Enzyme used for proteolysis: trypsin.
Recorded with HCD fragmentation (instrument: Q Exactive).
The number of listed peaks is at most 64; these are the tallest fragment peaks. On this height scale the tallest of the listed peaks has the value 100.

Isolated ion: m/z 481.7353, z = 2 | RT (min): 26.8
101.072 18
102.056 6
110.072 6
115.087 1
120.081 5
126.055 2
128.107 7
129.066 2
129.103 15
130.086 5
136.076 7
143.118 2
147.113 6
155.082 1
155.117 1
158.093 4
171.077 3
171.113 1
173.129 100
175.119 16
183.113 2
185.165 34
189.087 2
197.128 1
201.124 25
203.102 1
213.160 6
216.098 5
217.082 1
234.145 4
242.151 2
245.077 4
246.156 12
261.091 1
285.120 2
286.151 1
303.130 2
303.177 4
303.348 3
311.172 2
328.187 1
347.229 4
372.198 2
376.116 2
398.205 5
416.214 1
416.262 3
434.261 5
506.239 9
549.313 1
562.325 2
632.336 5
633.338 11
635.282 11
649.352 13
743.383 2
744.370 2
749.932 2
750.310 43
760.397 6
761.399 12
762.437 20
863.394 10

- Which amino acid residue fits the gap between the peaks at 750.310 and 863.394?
  Gap: 113.084 | Match: leucine or isoleucine (L/I) | Residue mass: 113.084

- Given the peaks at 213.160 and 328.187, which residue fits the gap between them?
  Subtraction gives 115.027, which matches the residue mass of aspartate (D) (115.027).

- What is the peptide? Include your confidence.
  VLDEMEAR
Match confidence: 99%

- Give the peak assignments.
  102.056 = E immonium, 158.093 = y1-NH3, 175.119 = y1, 185.165 = a2, 213.160 = b2, 246.156 = y2, 328.187 = b3, 376.116 = internal DEM, 506.239 = y4, 635.282 = y5, 750.310 = y6, 863.394 = y7